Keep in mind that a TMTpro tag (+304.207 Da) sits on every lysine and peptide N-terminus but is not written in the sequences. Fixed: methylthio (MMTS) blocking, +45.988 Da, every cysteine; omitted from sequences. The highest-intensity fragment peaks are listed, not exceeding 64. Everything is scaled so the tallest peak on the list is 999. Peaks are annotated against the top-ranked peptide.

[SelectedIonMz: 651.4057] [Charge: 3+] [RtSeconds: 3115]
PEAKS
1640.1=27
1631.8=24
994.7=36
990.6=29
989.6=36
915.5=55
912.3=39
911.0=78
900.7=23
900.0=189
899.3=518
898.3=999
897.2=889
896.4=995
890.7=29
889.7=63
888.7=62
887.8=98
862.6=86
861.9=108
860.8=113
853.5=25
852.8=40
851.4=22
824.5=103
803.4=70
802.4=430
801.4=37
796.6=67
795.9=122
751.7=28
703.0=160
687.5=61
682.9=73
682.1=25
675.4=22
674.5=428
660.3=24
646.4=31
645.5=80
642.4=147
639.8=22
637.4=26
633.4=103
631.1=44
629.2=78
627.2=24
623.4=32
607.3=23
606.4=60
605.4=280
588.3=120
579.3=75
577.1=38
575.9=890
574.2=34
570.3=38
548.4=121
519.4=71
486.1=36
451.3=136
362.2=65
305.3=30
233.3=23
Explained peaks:
451.3,y1+
548.4,y2+
605.4,y3+
519.4,y4++
575.9,y5++
633.4,y6++
682.9,y7++
795.9,y9++
362.2,b1+
588.3,b3+
687.5,b4+
802.4,b5+
915.5,b6+
674.5,b7++
703.0,b8++
751.7,b9++
570.3,b3-H2O+
606.4,y3+ isotope
803.4,b5+ isotope
Candidate sequences:
1. GPEVDIKGPK: tentative
2. GPEVDLKGPK: tentative
Mass alone cannot separate the I and L versions.
Observed mass: 1951.195 Da

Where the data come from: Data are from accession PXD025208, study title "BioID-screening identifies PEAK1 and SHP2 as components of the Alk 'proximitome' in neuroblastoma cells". Sample source (organism): Homo sapiens. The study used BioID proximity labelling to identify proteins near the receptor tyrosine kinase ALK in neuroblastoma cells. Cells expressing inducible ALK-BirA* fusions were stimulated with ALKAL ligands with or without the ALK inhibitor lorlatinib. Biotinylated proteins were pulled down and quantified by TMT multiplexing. Conditions of this sample: strain: neuroblastoma cell line expressing inducible ALK-BirA*; material: cells; extract: streptavidin pull-down of biotinylated proteins. The proteins had been digested by trypsin. Which instrument and fragmentation? Orbitrap Fusion Lumos and CID. MS2 resolution: low (0.5 m/z tolerance).